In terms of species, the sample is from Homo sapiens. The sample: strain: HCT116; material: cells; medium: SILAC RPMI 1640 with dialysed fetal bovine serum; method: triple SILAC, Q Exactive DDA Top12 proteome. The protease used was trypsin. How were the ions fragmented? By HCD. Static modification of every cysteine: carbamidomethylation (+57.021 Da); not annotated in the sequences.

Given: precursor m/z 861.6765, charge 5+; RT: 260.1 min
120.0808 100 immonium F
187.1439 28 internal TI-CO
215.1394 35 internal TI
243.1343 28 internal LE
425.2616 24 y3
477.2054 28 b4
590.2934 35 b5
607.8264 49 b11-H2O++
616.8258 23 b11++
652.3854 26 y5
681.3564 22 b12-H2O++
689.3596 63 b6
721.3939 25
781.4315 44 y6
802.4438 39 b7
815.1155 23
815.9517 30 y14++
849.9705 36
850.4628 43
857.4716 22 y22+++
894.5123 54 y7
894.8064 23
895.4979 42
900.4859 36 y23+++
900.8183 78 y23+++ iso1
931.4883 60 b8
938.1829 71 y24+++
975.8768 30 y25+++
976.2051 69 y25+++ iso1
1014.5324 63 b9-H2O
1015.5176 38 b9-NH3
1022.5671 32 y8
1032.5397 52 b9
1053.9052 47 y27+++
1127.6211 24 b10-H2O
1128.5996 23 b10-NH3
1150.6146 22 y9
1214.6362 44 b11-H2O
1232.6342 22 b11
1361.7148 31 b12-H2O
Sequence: [Gln->pyro-Glu]-QDLHLVLETISFILEQAVYHNVKPAALQQQLENIHLR
Confidence: strong
Mods: cyclisation to pyroglutamate on the N-terminus | Formula: C196H311N53O56 | Theoretical neutral mass: 4303.3117 Da | Precursor error: +8.0 ppm | Matched intensity: 88% | Cleavages seen: 19 of 36 | Source protein: COMM domain-containing protein 10 (COMMD10, Q9Y6G5) | Protein positions: 66-102 | Neutral mass: 4303.346 Da